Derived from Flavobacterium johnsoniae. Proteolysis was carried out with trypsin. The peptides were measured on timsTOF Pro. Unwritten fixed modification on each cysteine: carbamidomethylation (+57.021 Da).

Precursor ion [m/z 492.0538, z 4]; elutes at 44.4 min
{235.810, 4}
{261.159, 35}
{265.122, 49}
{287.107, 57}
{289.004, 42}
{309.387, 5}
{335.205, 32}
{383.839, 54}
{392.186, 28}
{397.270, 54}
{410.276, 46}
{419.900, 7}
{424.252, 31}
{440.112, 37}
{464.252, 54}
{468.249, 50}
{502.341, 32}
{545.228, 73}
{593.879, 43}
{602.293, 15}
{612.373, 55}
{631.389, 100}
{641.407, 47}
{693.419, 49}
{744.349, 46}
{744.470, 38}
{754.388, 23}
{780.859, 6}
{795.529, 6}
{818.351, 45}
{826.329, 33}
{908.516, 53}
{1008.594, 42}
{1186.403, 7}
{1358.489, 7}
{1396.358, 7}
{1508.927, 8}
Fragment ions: 261.159 is b(2) | 502.341 is y(4) | 631.389 is y(5) | 641.407 is y(11)(2+) | 744.470 is y(6) | 1508.927 is y(13)
Best hit: IFPVNLPALQKIEINKK
Conf.: high
Runners-up: nothing close
Chemical formula: C93H157N23O23 | Calculated mass: 1964.1823 Da | Matched intensity: 20% | Cleavages seen: 6 of 16 | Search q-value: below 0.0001 | From protein: Large ribosomal subunit protein bL19 (rplS, A5FHV5) | Measured neutral mass: 1964.186 Da